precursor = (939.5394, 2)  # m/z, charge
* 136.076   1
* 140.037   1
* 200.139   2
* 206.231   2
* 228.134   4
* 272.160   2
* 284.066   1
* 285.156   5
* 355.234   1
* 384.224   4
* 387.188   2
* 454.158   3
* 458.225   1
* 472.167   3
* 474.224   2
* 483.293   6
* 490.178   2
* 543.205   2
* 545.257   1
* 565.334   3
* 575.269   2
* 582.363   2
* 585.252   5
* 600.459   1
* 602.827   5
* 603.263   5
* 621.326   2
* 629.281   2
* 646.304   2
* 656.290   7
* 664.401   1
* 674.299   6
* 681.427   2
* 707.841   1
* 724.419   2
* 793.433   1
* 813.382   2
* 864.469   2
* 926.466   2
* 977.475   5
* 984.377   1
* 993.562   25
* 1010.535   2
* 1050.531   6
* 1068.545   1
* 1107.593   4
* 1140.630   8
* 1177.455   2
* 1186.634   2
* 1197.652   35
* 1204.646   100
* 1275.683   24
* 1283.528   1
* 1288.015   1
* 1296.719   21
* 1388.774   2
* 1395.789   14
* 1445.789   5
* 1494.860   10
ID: NIGVVVVGFPATPIIESR(+10)
How sure: confident
Elemental formula: C80[13C]6H142N18[15N]4O24
Share of listed intensity explained: 40%
Protein's organism: Homo sapiens
Observed mass: 1877.064 Da
Residues whose order the peaks leave open: N1-I2, P10-T12, P13-E16, S17-R18
Interpreted peaks:
m/z 1197.652: y11
m/z 993.562: y9
m/z 1296.719: y12
m/z 1395.789: y13
m/z 1494.860: y14
m/z 1140.630: y10
m/z 483.293: b5
m/z 285.156: b3
m/z 384.224: b4
m/z 228.134: b2
m/z 565.334: b6-17
m/z 582.363: b6
m/z 200.139: a2
m/z 272.160: y2
m/z 724.419: y6
m/z 681.427: b7
m/z 355.234: GVVV internal
m/z 664.401: b7-17

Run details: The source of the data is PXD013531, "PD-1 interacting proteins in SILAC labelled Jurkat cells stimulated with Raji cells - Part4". The biological material was derived from Homo sapiens. Sample conditions: strain: Jurkat T cells with heavy-labelled Raji B cells; material: PD-1-OST affinity-purified complexes from cell lysate; extract: Strep-Tactin affinity purification. Proteolysis was carried out with trypsin. Data acquired on Orbitrap Fusion Lumos. Where isotope peaks gave a fragment's charge, it was converted to its singly charged m/z.